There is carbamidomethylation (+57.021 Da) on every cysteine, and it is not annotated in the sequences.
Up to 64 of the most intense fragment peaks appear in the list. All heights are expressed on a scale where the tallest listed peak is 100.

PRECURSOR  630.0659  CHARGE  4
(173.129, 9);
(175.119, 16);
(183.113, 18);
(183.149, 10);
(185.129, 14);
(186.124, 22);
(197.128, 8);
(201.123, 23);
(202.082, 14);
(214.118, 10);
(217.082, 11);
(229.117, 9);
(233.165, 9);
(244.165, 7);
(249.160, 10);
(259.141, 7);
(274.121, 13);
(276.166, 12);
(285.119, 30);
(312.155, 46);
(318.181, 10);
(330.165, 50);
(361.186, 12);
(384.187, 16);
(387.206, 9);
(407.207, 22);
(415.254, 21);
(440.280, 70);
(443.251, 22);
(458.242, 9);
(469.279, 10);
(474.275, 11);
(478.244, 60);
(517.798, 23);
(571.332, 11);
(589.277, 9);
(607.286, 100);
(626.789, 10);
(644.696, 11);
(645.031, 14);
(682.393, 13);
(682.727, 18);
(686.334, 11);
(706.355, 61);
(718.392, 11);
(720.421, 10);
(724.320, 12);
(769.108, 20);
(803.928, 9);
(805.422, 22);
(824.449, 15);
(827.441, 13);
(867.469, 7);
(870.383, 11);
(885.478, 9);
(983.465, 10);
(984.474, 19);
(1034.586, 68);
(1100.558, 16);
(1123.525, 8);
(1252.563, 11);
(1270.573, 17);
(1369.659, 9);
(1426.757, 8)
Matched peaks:
175.119,y_1 +R
276.166,y_2 +T
407.207,y_3 +M
478.244,y_4 +A
607.286,y_5 +E
706.355,y_6 +V
805.422,y_7 +V
201.123,b_2 +IS
330.165,b_3 +E
443.251,b_4 +I
259.141,y_2-NH3
589.277,y_5-H2O
183.113,b_2-H2O
312.155,b_3-H2O
173.129,a_2
415.254,a_4
Peptide candidates: {"ISEIPEEEKEQIGTEVVEAMTR": "good, 90%"}
Chemical formula: C106H177N27O41S
Explained intensity: 41%
From protein: Nuclear autoantigenic sperm protein (NEMVEDRAFT_v1g245662, A7SJG6)
Precursor neutral mass: 2516.234 Da

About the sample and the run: The analysed material came from Nematostella vectensis. Proteins were proteolysed with trypsin. For these measurements the instrument was Q Exactive and fragmentation was done by HCD.